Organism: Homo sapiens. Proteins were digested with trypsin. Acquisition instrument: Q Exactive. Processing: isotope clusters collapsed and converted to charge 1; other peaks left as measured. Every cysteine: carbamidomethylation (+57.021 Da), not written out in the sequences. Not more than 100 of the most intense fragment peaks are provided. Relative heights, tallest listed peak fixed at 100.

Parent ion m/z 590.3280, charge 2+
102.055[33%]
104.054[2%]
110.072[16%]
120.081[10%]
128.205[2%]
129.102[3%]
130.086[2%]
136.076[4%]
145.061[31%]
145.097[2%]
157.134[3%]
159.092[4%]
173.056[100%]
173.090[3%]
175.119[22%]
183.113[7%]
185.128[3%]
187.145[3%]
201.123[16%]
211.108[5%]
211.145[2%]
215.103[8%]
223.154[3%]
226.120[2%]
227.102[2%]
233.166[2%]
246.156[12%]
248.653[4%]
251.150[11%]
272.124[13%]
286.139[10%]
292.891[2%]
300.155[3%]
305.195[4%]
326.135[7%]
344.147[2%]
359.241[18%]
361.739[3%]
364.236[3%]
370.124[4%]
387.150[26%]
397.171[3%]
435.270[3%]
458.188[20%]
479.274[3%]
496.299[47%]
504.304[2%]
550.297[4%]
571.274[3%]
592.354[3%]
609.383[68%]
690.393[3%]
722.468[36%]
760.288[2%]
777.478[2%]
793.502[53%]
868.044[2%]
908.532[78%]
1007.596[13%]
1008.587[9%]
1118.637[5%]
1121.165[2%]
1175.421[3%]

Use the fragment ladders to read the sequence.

Neutral precursor mass: 1178.641 Da, from m/z 590.3280 at charge 2+.

y ions: C-terminus first, starting mass water plus a proton (19.018):
y1 175.119: +156.101 = R
y2 246.156: +71.037 = A
y3 359.241: +113.085 = L/I
y4 496.299: +137.058 = H
y5 609.383: +113.084 = L/I
y6 722.468: +113.085 = L/I
y7 793.502: +71.034 = A
y8 908.532: +115.030 = D
y9 1007.596: +99.064 = V
Mass difference, last y ion to MH+: 172.05 = possibly D + G

Beginning at a proton (1.007), read the b ions from the N-terminus:
b ion 173.056: +172.049 = possibly D + G
b ion 272.124: +99.068 = V
b ion 387.150: +115.026 = D
b ion 458.188: +71.038 = A
b ion 571.274: +113.086 = L/I

These steps get as far as <172.049>VDALLHLAR, leaving the gaps open. I and L are not distinguished.

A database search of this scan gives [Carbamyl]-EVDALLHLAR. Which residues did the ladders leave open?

The gap of 172.049 is [Carbamyl]-E, calculated 172.048.
The peptide's calculated mass is 1178.641 Da.

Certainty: 90%
Assigned peaks:
b1: 173.056
y8: 908.532
y5: 609.383
y7: 793.502
y4: 496.299
y6: 722.468
imm. E: 102.055
a1: 145.061
b3: 387.150
y1: 175.119
b4: 458.188
y3: 359.241
imm. H: 110.072
b2: 272.124
y9: 1007.596
y2: 246.156
int(LH): 251.150
int(VDA): 286.139
int(VD): 215.103
y5++: 305.195
int(LLH): 364.236
int(DAL): 300.155
b5: 571.274
int(AL): 185.128
y6++: 361.739
int(AL-CO): 157.134
int(LH-CO): 223.154
y4-NH3: 479.274
int(ALLH): 435.270
y5-NH3: 592.354
y9++: 504.304